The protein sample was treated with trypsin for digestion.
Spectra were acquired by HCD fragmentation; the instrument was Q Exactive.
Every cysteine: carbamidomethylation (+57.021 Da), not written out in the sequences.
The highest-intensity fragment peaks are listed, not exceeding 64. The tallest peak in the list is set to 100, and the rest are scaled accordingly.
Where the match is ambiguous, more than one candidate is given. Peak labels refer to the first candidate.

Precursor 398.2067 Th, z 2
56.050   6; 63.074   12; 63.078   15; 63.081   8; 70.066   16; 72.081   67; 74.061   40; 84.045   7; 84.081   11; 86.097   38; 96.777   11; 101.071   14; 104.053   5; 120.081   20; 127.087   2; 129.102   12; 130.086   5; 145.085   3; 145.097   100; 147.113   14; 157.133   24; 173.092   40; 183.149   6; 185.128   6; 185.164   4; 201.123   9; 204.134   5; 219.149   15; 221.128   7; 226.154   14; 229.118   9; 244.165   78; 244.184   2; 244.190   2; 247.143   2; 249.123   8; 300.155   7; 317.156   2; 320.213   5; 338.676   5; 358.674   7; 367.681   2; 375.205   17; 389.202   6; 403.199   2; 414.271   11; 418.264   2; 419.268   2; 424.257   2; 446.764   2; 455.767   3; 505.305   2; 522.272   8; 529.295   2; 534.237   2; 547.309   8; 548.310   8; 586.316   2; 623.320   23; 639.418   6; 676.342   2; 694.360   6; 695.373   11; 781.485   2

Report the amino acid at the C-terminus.
Residue: lysine (K).

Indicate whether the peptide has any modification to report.
None.

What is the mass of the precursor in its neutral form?
The value is 794.399 Da, the product of (m/z − 1.00728) and 2.

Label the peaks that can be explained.
70.066 immonium P; 74.061 a(1); 84.081 immonium K-NH3; 104.053 immonium M; 120.081 immonium F; 129.102 y(1)-H2O; 130.086 y(1)-NH3; 145.097 a(2); 147.113 y(1); 173.092 b(2); 221.128 internal TF-CO; 226.154 y(2)-H2O; 244.165 y(2); 249.123 internal TF; 338.676 y(6)-H2O++; 375.205 y(3); 389.202 parent-H2O++; 403.199 b(4)-H2O; 522.272 y(4); 534.237 b(5)-H2O; 623.320 y(5); 676.342 y(6)-H2O; 694.360 y(6)

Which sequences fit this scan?
TATFMPK (confidence 99%)

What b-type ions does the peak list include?
b2.

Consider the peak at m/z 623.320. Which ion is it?
m/z 623.320, ion y(5), the last 5 residues (TFMPK), charge 1+.

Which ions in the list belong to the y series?
y1, y2, y3, y4, y5 and y6.